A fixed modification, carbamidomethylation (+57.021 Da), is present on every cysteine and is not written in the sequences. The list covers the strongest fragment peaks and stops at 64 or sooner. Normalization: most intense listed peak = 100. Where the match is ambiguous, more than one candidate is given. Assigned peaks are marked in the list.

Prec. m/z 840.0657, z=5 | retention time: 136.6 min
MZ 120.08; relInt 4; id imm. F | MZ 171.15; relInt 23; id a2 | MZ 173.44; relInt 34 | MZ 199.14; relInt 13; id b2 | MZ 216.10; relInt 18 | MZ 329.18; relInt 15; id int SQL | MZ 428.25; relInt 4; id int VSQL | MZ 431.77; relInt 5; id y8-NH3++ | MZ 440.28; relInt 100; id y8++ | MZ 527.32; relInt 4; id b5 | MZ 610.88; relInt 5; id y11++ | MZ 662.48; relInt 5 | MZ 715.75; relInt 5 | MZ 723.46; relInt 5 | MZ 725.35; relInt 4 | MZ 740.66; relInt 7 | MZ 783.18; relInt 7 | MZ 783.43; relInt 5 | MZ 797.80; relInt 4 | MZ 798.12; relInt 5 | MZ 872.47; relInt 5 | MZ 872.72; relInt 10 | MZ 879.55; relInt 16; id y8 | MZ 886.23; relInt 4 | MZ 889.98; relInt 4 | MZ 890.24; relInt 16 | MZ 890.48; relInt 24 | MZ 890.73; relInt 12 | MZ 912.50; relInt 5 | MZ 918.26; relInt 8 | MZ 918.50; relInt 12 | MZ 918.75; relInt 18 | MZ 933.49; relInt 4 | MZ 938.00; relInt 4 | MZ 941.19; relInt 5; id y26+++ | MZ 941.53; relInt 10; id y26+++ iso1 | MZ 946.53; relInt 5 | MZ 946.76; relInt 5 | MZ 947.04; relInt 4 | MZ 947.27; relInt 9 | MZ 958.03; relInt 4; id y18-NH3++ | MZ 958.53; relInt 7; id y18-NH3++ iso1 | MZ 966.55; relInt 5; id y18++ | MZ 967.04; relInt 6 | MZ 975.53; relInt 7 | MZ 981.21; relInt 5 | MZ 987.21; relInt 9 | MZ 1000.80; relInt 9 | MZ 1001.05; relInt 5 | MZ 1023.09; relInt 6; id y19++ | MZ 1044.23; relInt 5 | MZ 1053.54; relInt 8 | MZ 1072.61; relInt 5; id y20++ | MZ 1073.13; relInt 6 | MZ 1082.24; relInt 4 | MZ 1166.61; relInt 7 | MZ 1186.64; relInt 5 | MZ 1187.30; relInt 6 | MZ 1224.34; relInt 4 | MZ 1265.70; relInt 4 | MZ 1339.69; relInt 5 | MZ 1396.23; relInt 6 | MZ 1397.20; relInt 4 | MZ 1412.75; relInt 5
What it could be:
- VVSQLLAELDGLHSTQDVFVIGATNRPDLLDPALLRPGR (weak, 60%)

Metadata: In terms of species, the sample is from Mus musculus. Conditions of this sample: material: testis lysate; treatment: SLX/SLXL1 antibody immunoprecipitation. Protease: trypsin. The peptide ions were fragmented by HCD.